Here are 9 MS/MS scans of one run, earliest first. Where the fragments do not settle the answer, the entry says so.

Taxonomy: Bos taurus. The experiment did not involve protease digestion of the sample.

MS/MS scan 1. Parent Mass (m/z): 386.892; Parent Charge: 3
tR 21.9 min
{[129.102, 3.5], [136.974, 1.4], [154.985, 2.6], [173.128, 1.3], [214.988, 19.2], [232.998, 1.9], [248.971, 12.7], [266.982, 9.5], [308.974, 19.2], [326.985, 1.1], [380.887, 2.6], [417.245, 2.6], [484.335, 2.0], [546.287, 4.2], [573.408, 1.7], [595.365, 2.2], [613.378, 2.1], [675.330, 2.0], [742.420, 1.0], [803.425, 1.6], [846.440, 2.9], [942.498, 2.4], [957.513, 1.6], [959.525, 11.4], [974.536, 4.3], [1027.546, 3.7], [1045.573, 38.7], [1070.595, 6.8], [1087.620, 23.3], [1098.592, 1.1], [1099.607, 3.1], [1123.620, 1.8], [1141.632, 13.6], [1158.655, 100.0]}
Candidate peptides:
- AKRKEEERL (0.99)
Modifications: none | Calculated mass: 1157.6517 Da | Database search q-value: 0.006 | Residues the ladder does not order: E7-L9
Fragment assignments: 1158.655 -> precursor; 1087.620 -> y8; 959.525 -> y7; 1070.595 -> y8-17; 546.287 -> y4; 380.887 -> precursor-18^3; 417.245 -> y3; 942.498 -> y7-17; 595.365 -> b5-18; 613.378 -> b5; 484.335 -> b4; 675.330 -> y5; 803.425 -> y6; 742.420 -> b6

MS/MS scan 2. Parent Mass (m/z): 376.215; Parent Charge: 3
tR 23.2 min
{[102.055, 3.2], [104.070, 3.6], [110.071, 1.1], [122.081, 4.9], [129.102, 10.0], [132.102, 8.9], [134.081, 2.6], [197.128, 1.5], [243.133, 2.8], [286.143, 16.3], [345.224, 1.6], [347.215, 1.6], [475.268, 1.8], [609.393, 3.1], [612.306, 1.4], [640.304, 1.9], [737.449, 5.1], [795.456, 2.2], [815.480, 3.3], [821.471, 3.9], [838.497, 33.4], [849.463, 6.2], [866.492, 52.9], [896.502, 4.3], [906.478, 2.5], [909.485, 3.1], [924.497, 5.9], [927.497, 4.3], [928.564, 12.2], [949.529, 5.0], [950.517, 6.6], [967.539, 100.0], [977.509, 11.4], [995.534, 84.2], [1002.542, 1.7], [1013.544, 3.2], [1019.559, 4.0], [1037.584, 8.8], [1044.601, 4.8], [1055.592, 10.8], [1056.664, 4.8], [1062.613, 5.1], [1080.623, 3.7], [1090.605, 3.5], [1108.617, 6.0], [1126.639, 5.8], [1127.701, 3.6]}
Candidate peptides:
- AKRPRQEEL (0.95)
Modifications: none | Calculated mass: 1125.6255 Da | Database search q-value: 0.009 | Residues the ladder does not order: R3-R5
Fragment assignments: 967.539 -> a8; 995.534 -> b8; 866.492 -> b7; 838.497 -> a7; 1055.592 -> y8; 132.102 -> y1; 1037.584 -> y8-18; 849.463 -> b7-17; 737.449 -> b6; 927.497 -> y7; 102.055 -> immonium E; 609.393 -> b5; 909.485 -> y7-18; 243.133 -> y2-18; 640.304 -> internal PRQEE

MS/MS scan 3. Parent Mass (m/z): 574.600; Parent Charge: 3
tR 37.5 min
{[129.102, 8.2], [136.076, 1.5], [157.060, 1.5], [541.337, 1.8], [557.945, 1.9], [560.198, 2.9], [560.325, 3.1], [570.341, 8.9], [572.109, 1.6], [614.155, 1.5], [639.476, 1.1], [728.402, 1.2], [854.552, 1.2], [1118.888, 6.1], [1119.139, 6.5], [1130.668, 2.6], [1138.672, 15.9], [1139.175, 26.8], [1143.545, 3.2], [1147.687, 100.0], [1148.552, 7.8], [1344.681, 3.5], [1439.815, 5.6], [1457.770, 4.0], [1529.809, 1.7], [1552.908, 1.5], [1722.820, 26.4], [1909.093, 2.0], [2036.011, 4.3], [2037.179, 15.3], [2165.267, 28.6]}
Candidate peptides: unknown

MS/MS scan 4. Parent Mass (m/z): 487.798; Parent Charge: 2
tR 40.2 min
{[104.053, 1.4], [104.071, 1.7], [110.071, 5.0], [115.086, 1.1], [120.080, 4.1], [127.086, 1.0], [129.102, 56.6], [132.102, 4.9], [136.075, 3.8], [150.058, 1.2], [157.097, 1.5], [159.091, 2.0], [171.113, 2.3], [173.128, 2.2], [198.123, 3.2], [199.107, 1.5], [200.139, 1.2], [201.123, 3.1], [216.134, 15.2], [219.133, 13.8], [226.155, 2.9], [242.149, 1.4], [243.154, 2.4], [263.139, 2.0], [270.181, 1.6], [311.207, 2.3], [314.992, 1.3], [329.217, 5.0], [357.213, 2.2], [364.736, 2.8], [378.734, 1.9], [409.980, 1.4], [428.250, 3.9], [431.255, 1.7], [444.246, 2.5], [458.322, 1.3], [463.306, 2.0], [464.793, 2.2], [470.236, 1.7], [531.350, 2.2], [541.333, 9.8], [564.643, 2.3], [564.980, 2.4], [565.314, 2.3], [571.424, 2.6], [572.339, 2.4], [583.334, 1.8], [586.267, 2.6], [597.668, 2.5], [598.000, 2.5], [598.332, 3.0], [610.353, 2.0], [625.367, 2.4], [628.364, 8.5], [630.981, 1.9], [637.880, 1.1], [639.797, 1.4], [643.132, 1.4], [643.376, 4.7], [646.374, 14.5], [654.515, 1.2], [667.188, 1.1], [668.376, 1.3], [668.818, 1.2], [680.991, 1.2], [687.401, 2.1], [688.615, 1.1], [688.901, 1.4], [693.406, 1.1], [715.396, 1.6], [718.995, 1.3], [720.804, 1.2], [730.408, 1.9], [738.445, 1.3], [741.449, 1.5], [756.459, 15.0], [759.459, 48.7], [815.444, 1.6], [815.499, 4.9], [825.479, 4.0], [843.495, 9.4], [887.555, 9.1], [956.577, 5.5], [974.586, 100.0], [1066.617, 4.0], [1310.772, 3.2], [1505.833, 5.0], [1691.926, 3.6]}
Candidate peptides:
- SKLDKALSL (0.99)
Modifications: none | Calculated mass: 973.5808 Da | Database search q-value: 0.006 | Residues the ladder does not order: none
Fragment assignments: 974.586 -> precursor; 759.459 -> y7; 216.134 -> b2; 756.459 -> b7; 646.374 -> y6; 219.133 -> y2; 843.495 -> b8; 887.555 -> y8; 628.364 -> y6-18; 329.217 -> b3; 815.499 -> a8; 132.102 -> y1; 643.376 -> b6; 825.479 -> b8-18; 428.250 -> internal LDKA; 198.123 -> b2-18; 201.123 -> y2-18; 444.246 -> b4; 572.339 -> b5; 625.367 -> b6-18; 311.207 -> b3-18; 357.213 -> internal KLD; 531.350 -> y5; 378.734 -> b7^2; 741.449 -> y7-18; 199.107 -> b2-17; 738.445 -> b7-18

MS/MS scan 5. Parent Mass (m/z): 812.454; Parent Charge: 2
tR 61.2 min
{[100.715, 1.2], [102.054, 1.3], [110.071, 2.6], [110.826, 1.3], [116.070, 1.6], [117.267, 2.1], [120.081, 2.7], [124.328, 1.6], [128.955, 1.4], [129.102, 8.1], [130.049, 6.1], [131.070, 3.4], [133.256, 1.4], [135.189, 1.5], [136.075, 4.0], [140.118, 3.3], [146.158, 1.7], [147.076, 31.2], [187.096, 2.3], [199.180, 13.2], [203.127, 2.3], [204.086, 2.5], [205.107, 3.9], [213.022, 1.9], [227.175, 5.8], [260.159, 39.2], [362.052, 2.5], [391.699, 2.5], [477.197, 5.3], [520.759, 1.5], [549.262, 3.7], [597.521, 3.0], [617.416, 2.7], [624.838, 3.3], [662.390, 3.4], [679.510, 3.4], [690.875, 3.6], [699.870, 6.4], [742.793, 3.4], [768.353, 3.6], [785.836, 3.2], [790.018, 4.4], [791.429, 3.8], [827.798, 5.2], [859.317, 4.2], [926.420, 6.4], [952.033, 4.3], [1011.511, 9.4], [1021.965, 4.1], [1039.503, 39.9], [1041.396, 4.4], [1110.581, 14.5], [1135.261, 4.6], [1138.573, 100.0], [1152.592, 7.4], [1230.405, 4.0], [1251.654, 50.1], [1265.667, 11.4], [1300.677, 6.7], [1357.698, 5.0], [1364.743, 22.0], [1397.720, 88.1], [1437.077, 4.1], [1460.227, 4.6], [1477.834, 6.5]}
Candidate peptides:
- LLPSYEKYGTIVIQ (0.85)
- none of these (0.15)
Modifications: none | Calculated mass: 1622.8920 Da | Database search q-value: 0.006 | Residues the ladder does not order: S4-T10
Fragment assignments: 1397.720 -> y12; 260.159 -> y2; 147.076 -> y1; 1364.743 -> b12; 199.180 -> a2; 1265.667 -> b11; 1152.592 -> b10; 1300.677 -> y11; 1477.834 -> b13; 130.049 -> y1-17; 227.175 -> b2; 477.197 -> internal PSYE; 136.075 -> immonium Y; 768.353 -> internal PSYEKY; 102.054 -> immonium E

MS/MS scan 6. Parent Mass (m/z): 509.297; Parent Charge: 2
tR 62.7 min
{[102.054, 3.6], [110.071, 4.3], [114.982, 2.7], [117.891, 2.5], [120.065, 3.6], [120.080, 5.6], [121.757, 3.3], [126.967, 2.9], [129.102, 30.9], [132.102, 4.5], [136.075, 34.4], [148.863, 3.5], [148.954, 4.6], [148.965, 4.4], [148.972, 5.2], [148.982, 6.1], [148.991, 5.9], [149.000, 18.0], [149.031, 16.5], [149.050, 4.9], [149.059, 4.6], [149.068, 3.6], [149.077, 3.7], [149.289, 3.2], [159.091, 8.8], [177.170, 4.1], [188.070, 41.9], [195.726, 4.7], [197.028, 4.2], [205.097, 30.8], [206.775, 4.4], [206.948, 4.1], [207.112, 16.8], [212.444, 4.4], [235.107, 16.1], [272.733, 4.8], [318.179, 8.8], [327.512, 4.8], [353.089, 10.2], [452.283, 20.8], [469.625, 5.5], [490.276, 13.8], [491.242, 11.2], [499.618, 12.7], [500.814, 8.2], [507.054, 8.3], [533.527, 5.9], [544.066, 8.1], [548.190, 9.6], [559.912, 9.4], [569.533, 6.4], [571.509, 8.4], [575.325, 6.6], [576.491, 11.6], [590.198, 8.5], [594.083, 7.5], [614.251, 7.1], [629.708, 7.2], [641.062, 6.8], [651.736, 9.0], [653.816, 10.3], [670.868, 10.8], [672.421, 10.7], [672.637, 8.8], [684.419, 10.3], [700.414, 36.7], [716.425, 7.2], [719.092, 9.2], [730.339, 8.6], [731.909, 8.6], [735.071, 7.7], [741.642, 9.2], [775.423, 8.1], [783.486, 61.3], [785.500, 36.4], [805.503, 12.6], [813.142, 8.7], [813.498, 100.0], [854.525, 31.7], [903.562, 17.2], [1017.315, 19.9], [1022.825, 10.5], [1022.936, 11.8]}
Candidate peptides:
- YAVRPLLW (0.95)
Modifications: none | Calculated mass: 1016.5807 Da | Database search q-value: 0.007 | Residues the ladder does not order: P5-L6
Fragment assignments: 813.498 -> b7; 783.486 -> y6; 700.414 -> b6; 785.500 -> a7; 136.075 -> immonium Y; 854.525 -> y7; 205.097 -> y1; 207.112 -> a2; 235.107 -> b2; 490.276 -> b4; 672.421 -> a6; 684.419 -> y5; 159.091 -> immonium W; 318.179 -> y2

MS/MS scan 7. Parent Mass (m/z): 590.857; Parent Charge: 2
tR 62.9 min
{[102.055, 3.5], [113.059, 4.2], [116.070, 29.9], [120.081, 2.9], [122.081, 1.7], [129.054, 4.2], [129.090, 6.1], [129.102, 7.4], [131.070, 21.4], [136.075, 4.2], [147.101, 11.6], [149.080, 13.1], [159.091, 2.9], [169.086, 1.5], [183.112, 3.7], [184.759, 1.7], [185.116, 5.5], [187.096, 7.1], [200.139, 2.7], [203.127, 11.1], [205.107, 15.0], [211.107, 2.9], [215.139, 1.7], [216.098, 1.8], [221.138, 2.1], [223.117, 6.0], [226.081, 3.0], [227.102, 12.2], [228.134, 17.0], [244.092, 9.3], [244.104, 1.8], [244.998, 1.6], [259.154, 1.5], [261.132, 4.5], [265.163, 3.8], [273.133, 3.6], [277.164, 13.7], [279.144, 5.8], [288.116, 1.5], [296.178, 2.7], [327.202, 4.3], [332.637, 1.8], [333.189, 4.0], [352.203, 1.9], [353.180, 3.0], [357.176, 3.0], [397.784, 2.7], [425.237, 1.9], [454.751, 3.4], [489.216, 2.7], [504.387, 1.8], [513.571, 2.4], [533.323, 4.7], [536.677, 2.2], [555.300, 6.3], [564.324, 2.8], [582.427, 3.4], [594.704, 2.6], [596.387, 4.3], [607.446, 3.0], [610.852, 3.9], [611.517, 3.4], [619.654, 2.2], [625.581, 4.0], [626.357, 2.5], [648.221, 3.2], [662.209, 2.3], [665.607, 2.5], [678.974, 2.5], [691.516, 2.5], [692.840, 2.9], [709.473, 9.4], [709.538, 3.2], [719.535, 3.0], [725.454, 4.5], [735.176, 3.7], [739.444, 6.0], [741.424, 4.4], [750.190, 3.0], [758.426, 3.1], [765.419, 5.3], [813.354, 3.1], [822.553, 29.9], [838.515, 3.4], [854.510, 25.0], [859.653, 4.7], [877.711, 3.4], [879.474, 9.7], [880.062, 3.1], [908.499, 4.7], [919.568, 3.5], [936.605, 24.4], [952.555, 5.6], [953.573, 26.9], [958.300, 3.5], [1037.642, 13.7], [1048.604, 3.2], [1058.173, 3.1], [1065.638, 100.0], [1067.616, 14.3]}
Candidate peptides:
- LNVLRIINEP (0.99)
Modifications: none | Calculated mass: 1179.6976 Da | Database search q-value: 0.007 | Residues the ladder does not order: none
Fragment assignments: 1065.638 -> b9; 822.553 -> b7; 116.070 -> y1; 953.573 -> y8; 854.510 -> y7; 936.605 -> b8; 228.134 -> b2; 1067.616 -> y9; 1037.642 -> a9; 227.102 -> y2-18; 709.473 -> b6; 244.092 -> internal NE; 533.323 -> b9^2; 741.424 -> y6; 327.202 -> b3; 596.387 -> b5; 102.055 -> immonium E; 919.568 -> b8-17; 1048.604 -> b9-17; 357.176 -> internal INE; 226.081 -> internal NE-18; 211.107 -> b2-17; 200.139 -> a2; 216.098 -> internal NE-28

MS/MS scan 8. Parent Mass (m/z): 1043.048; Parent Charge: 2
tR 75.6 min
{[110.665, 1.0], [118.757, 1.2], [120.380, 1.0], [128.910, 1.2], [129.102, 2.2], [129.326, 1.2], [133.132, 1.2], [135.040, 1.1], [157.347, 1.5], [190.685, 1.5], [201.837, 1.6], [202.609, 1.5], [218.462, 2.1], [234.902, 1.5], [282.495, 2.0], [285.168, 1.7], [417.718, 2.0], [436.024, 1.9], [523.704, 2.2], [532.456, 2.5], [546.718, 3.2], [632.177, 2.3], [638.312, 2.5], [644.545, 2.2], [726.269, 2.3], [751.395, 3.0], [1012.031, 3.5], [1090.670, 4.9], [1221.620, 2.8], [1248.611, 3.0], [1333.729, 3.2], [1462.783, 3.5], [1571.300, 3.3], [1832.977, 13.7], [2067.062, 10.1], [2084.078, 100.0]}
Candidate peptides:
- [Gln->pyro-Glu]-QPETKAIIENLIQKQDFS (0.90)
Modifications: cyclisation to pyroglutamate on the N-terminus | Calculated mass: 2084.0790 Da | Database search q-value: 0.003 | Residues the ladder does not order: Q1-A6, I8-I12, Q13-D16, F17-S18
Fragment assignments: 1832.977 -> b16; 1333.729 -> b12; 751.395 -> b7; 638.312 -> b6

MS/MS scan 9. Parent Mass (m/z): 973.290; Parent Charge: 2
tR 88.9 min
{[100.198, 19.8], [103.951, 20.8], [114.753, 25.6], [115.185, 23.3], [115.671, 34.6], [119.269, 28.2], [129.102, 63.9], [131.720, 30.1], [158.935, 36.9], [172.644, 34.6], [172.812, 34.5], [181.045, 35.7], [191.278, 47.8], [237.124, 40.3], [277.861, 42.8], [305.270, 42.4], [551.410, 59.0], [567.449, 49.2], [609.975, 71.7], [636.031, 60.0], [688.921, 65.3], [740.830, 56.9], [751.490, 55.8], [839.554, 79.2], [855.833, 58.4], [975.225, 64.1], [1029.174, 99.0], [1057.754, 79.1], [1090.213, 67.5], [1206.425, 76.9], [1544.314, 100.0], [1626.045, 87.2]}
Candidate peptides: no confident match